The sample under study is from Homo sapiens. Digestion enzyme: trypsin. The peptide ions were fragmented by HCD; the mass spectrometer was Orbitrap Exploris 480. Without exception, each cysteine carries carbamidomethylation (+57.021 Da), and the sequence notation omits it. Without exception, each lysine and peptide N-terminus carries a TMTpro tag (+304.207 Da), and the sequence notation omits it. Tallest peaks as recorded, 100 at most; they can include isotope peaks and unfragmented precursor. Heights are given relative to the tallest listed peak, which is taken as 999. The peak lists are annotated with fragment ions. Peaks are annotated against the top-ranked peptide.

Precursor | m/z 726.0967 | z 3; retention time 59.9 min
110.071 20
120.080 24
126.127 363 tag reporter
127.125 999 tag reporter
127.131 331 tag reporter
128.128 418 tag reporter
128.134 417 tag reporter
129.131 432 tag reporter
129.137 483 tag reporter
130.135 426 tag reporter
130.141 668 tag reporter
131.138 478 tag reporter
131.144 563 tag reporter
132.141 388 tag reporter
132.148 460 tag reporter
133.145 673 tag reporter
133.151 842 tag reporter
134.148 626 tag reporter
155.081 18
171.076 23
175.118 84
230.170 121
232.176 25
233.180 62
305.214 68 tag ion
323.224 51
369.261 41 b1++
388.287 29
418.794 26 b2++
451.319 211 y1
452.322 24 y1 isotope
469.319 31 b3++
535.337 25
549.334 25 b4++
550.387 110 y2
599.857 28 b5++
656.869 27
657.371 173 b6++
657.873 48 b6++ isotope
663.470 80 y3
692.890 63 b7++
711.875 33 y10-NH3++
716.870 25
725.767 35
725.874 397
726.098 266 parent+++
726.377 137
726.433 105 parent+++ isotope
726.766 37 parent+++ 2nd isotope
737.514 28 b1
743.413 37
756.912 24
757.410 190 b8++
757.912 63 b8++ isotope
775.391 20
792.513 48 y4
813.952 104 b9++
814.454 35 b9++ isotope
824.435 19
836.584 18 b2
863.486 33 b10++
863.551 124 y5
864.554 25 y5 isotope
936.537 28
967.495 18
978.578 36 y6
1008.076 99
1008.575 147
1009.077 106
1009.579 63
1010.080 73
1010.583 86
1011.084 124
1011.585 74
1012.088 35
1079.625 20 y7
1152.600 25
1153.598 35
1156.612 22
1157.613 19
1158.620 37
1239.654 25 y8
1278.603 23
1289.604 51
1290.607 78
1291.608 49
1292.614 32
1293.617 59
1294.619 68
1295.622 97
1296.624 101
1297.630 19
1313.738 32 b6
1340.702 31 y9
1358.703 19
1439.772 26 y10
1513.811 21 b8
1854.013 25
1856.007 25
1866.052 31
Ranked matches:
- KVTCTN[Deamidated]AELVK (99%)
Theoretical neutral mass: 2175.2755 Da | Precursor mass error: -3.3 ppm | Explained intensity: 79% | Bond coverage: 10 of 10 | Protein match: Complement C5 (C5, P01031) | Protein positions: 1603-1613 | Taxon: Homo sapiens | Order not shown by the fragments: none